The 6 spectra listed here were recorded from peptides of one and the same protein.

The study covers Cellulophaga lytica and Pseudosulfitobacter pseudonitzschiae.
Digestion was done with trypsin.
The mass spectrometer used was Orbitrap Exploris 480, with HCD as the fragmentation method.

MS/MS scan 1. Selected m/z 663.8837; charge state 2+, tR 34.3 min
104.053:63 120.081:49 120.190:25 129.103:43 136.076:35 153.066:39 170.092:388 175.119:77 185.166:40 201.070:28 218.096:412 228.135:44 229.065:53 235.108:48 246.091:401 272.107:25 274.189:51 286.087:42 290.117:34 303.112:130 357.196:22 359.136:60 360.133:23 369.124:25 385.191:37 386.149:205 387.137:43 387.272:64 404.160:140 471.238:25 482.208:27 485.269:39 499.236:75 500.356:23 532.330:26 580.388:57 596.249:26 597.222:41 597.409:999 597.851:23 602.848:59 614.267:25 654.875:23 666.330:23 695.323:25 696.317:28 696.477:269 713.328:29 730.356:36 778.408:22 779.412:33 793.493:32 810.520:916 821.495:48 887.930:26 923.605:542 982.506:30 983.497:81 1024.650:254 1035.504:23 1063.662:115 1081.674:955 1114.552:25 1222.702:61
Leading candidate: NMGTINVPIIVR [confident]
What each peak is:
104.053 63 immonium M
120.081 49 n/a
120.190 25 n/a
129.103 43 n/a
136.076 35 n/a
153.066 39 n/a
170.092 388 n/a
175.119 77 y1
185.166 40 n/a
201.070 28 n/a
218.096 412 a2
228.135 44 IN internal
229.065 53 b2-NH3
235.108 48 n/a
246.091 401 b2
272.107 25 MGT-H2O internal
274.189 51 y2
286.087 42 b3-NH3
290.117 34 MGT internal
303.112 130 b3
357.196 22 n/a
359.136 60 n/a
360.133 23 n/a
369.124 25 n/a
385.191 37 n/a
386.149 205 b4-H2O
387.137 43 b4-NH3
387.272 64 y3
404.160 140 b4
471.238 25 n/a
482.208 27 n/a
485.269 39 n/a
499.236 75 b5-H2O
500.356 23 y4
532.330 26 y10-H2O^2+
580.388 57 y5-NH3
596.249 26 n/a
597.222 41 n/a
597.409 999 y5
597.851 23 y11-H2O^2+
602.848 59 n/a
614.267 25 b6-NH3
654.875 23 p-H2O^2+
666.330 23 n/a
695.323 25 n/a
696.317 28 n/a
696.477 269 y6
713.328 29 b7-NH3
730.356 36 b7
778.408 22 n/a
779.412 33 n/a
793.493 32 y7-NH3
810.520 916 y7
821.495 48 n/a
887.930 26 n/a
923.605 542 y8
982.506 30 n/a
983.497 81 n/a
1024.650 254 y9
1035.504 23 n/a
1063.662 115 y10-H2O
1081.674 955 y10
1114.552 25 n/a
1222.702 61 n/a

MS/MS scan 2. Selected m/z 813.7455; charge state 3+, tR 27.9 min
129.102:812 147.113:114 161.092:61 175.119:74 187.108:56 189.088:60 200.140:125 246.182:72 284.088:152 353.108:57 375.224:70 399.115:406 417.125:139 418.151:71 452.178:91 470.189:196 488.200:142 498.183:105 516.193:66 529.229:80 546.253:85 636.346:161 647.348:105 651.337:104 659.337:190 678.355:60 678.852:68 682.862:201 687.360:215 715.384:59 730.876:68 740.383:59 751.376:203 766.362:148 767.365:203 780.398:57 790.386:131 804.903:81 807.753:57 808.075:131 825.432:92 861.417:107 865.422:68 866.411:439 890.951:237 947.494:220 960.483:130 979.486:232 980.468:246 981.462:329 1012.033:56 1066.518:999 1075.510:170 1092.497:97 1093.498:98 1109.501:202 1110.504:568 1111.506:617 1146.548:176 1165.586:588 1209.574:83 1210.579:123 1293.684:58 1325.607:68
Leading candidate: TSDNKIMAVDAKVSIDDNALYR [confident]
What each peak is:
129.102 812 n/a
147.113 114 n/a
161.092 61 a2
175.119 74 y1
187.108 56 VS internal
189.088 60 b2
200.140 125 AK internal
246.182 72 n/a
284.088 152 n/a
353.108 57 n/a
375.224 70 n/a
399.115 406 n/a
417.125 139 n/a
418.151 71 n/a
452.178 91 n/a
470.189 196 n/a
488.200 142 n/a
498.183 105 n/a
516.193 66 n/a
529.229 80 b5-NH3
546.253 85 b5
636.346 161 y5
647.348 105 y11^2+
651.337 104 n/a
659.337 190 b6
678.355 60 b13-H2O^2+
678.852 68 b13-NH3^2+
682.862 201 y12^2+
687.360 215 b13^2+
715.384 59 n/a
730.876 68 b14^2+
740.383 59 y13^2+
751.376 203 y6
766.362 148 n/a
767.365 203 n/a
780.398 57 n/a
790.386 131 b7
804.903 81 n/a
807.753 57 n/a
808.075 131 p-NH3^3+
825.432 92 y15^2+
861.417 107 b8
865.422 68 n/a
866.411 439 n/a
890.951 237 y16^2+
947.494 220 y17^2+
960.483 130 b9
979.486 232 y8
980.468 246 n/a
981.462 329 n/a
1012.033 56 n/a
1066.518 999 y9
1075.510 170 b10
1092.497 97 n/a
1093.498 98 n/a
1109.501 202 n/a
1110.504 568 n/a
1111.506 617 n/a
1146.548 176 b11
1165.586 588 y10
1209.574 83 n/a
1210.579 123 n/a
1293.684 58 y11
1325.607 68 n/a
Further peaks fit a co-eluting peptide: EGDDVEDVDFEEVK, 2+, precursor 812.85. Ions: 147.11 = y1 | 246.18 = y2 | 375.22 = y3 | 417.13 = b4 | 516.19 = b5 | 651.34 = y5 | 766.36 = y6 | 1109.50 = y9

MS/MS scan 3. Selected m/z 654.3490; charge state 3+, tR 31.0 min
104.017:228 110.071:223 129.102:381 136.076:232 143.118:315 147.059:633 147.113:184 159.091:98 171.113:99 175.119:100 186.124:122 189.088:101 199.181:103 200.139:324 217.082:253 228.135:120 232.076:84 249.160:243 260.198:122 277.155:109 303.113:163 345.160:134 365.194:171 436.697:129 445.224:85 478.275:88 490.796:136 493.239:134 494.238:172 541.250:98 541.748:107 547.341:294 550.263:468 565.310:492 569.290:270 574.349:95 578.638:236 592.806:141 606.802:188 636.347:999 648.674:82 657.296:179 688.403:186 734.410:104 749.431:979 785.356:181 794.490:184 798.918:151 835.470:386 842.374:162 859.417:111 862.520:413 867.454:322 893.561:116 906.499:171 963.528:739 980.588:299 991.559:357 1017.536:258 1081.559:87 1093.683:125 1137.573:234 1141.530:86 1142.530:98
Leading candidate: NLHEYQGKEILASFGVR [confident]
What each peak is:
104.017 228 n/a
110.071 223 immonium H
129.102 381 n/a
136.076 232 immonium Y
143.118 315 n/a
147.059 633 n/a
147.113 184 n/a
159.091 98 n/a
171.113 99 n/a
175.119 100 y1
186.124 122 GK internal
189.088 101 n/a
199.181 103 n/a
200.139 324 a2
217.082 253 n/a
228.135 120 b2
232.076 84 n/a
249.160 243 n/a
260.198 122 n/a
277.155 109 n/a
303.113 163 n/a
345.160 134 n/a
365.194 171 b3
436.697 129 n/a
445.224 85 n/a
478.275 88 y4
490.796 136 n/a
493.239 134 n/a
494.238 172 b4
541.250 98 b9-H2O^2+
541.748 107 b9-NH3^2+
547.341 294 n/a
550.263 468 b9^2+
565.310 492 y5
569.290 270 n/a
574.349 95 n/a
578.638 236 y15^3+
592.806 141 n/a
606.802 188 b10^2+
636.347 999 y6
648.674 82 p-NH3^3+
657.296 179 b5
688.403 186 n/a
734.410 104 y13^2+
749.431 979 y7
785.356 181 b6
794.490 184 n/a
798.918 151 y14^2+
835.470 386 n/a
842.374 162 b7
859.417 111 n/a
862.520 413 y8
867.454 322 y15^2+
893.561 116 n/a
906.499 171 n/a
963.528 739 n/a
980.588 299 n/a
991.559 357 y9
1017.536 258 n/a
1081.559 87 n/a
1093.683 125 n/a
1137.573 234 n/a
1141.530 86 n/a
1142.530 98 n/a

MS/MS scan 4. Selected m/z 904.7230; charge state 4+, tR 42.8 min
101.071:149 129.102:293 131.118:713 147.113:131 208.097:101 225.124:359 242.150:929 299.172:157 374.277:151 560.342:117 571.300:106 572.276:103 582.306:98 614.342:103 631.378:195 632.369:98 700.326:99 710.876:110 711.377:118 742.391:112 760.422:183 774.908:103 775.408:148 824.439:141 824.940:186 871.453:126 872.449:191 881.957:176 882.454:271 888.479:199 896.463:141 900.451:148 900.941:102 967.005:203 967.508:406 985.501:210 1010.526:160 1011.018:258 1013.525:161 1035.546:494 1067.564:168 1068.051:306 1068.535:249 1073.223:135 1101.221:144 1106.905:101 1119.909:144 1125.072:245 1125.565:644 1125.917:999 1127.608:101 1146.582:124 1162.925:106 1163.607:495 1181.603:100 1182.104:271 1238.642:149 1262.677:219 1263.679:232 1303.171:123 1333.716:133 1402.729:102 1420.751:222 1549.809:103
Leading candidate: LQGTNADIAKELIDNSGLDVQSAVQFQEAADKVK [confident]
What each peak is:
101.071 149 immonium Q
129.102 293 y1-H2O
131.118 713 n/a
147.113 131 y1
208.097 101 n/a
225.124 359 b2-NH3
242.150 929 b2
299.172 157 b3
374.277 151 y3
560.342 117 y5
571.300 106 b11^2+
572.276 103 n/a
582.306 98 y10^2+
614.342 103 n/a
631.378 195 y6
632.369 98 n/a
700.326 99 b7
710.876 110 y13^2+
711.377 118 y13^2+ isotope
742.391 112 n/a
760.422 183 y7
774.908 103 y14^2+
775.408 148 y14^2+ isotope
824.439 141 y15^2+
824.940 186 y15^2+ isotope
871.453 126 y8-NH3
872.449 191 n/a
881.957 176 y16^2+
882.454 271 y16^2+ isotope
888.479 199 y8
896.463 141 n/a
900.451 148 n/a
900.941 102 n/a
967.005 203 y18^2+
967.508 406 y18^2+ isotope
985.501 210 n/a
1010.526 160 y19^2+
1011.018 258 n/a
1013.525 161 n/a
1035.546 494 y9
1067.564 168 n/a
1068.051 306 n/a
1068.535 249 n/a
1073.223 135 n/a
1101.221 144 n/a
1106.905 101 n/a
1119.909 144 n/a
1125.072 245 n/a
1125.565 644 y32^3+
1125.917 999 n/a
1127.608 101 n/a
1146.582 124 y10-NH3
1162.925 106 n/a
1163.607 495 y10
1181.603 100 y22^2+
1182.104 271 y22^2+ isotope
1238.642 149 n/a
1262.677 219 y11
1263.679 232 y11 isotope
1303.171 123 n/a
1333.716 133 y12
1402.729 102 y13-H2O
1420.751 222 y13
1549.809 103 n/a

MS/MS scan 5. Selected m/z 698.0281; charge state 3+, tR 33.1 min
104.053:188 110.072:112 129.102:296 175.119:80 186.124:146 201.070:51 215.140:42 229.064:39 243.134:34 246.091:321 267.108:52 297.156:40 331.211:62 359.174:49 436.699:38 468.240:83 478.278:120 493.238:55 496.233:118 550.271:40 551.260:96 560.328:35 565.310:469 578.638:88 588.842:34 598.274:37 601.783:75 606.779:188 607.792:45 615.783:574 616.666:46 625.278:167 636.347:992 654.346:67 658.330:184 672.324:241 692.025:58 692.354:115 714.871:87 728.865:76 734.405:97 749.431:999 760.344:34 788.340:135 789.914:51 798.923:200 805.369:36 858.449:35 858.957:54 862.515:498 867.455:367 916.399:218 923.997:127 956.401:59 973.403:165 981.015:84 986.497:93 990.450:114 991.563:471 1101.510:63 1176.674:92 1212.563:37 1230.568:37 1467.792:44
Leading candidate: MNLHEYQGKEILASFGVR [confident]
What each peak is:
104.053 188 immonium M
110.072 112 immonium H
129.102 296 n/a
175.119 80 y1
186.124 146 GK internal
201.070 51 n/a
215.140 42 EI-CO internal
229.064 39 b2-NH3
243.134 34 EI internal
246.091 321 b2
267.108 52 HE internal
297.156 40 n/a
331.211 62 y3
359.174 49 b3
436.699 38 n/a
468.240 83 a4
478.278 120 y4
493.238 55 n/a
496.233 118 b4
550.271 40 n/a
551.260 96 b9^2+
560.328 35 y10^2+
565.310 469 y5
578.638 88 y15^3+
588.842 34 y11^2+
598.274 37 n/a
601.783 75 n/a
606.779 188 b10-H2O^2+
607.792 45 n/a
615.783 574 b10^2+
616.666 46 n/a
625.278 167 b5
636.347 992 y6
654.346 67 y17^3+
658.330 184 n/a
672.324 241 b11^2+
692.025 58 p-H2O^3+
692.354 115 p-NH3^3+
714.871 87 n/a
728.865 76 b12^2+
734.405 97 y13^2+
749.431 999 y7
760.344 34 a6
788.340 135 b6
789.914 51 y14-H2O^2+
798.923 200 y14^2+
805.369 36 n/a
858.449 35 y15-H2O^2+
858.957 54 y15-H2O^2+ isotope
862.515 498 y8
867.455 367 y15^2+
916.399 218 b7
923.997 127 y16^2+
956.401 59 b8-NH3
973.403 165 n/a
981.015 84 y17^2+
986.497 93 n/a
990.450 114 n/a
991.563 471 y9
1101.510 63 b9
1176.674 92 y11
1212.563 37 n/a
1230.568 37 b10
1467.792 44 y13

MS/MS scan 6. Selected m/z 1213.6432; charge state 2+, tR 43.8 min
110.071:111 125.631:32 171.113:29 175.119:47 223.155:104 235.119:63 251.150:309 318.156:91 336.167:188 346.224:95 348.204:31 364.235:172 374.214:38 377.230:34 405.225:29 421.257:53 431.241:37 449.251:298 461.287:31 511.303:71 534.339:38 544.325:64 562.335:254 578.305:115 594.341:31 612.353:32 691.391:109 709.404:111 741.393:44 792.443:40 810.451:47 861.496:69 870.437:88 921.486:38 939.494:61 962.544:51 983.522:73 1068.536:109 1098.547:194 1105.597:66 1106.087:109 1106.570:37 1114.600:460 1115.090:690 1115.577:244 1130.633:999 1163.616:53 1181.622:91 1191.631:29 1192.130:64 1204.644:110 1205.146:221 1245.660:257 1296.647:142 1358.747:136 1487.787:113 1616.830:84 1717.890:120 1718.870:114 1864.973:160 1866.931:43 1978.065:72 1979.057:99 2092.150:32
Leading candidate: TPHLIFTEEIDPATGLLGFQAR [confident]
What each peak is:
110.071 111 immonium H
125.631 32 n/a
171.113 29 a2
175.119 47 y1
223.155 104 HL-CO internal
235.119 63 PH internal
251.150 309 HL internal
318.156 91 b3-H2O
336.167 188 b3
346.224 95 n/a
348.204 31 PHL internal
364.235 172 HLI internal
374.214 38 y3
377.230 34 n/a
405.225 29 n/a
421.257 53 a4
431.241 37 b4-H2O
449.251 298 b4
461.287 31 PHLI internal
511.303 71 HLIF internal
534.339 38 a5
544.325 64 b5-H2O
562.335 254 b5
578.305 115 y5
594.341 31 n/a
612.353 32 n/a
691.391 109 y6
709.404 111 b6
741.393 44 n/a
792.443 40 b7-H2O
810.451 47 b7
861.496 69 y8
870.437 88 n/a
921.486 38 b8-H2O
939.494 61 b8
962.544 51 y9
983.522 73 n/a
1068.536 109 b9
1098.547 194 n/a
1105.597 66 n/a
1106.087 109 y20-NH3^2+
1106.570 37 n/a
1114.600 460 y20^2+
1115.090 690 n/a
1115.577 244 n/a
1130.633 999 y11
1163.616 53 b10-H2O
1181.622 91 b10
1191.631 29 n/a
1192.130 64 n/a
1204.644 110 p-H2O^2+
1205.146 221 p-H2O^2+ isotope
1245.660 257 y12
1296.647 142 b11
1358.747 136 y13
1487.787 113 y14
1616.830 84 y15
1717.890 120 y16
1718.870 114 n/a
1864.973 160 n/a
1866.931 43 n/a
1978.065 72 n/a
1979.057 99 n/a
2092.150 32 n/a

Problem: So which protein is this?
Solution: Succinate--CoA ligase [ADP-forming] subunit beta (sucC, F0RFX9, Cellulophaga lytica).

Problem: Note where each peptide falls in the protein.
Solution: MNLHEYQGKEILASFGVR (1-18), NLHEYQGKEILASFGVR (2-18), TPHLIFTEEIDPATGLLGFQAR (149-170), TSDNKIMAVDAKVSIDDNALYR (213-234), NMGTINVPIIVR (347-358), LQGTNADIAKELIDNSGLDVQSAVQFQEAADKVK (359-392).

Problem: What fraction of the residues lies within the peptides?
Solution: That is 108 of 396 residues, so 27%.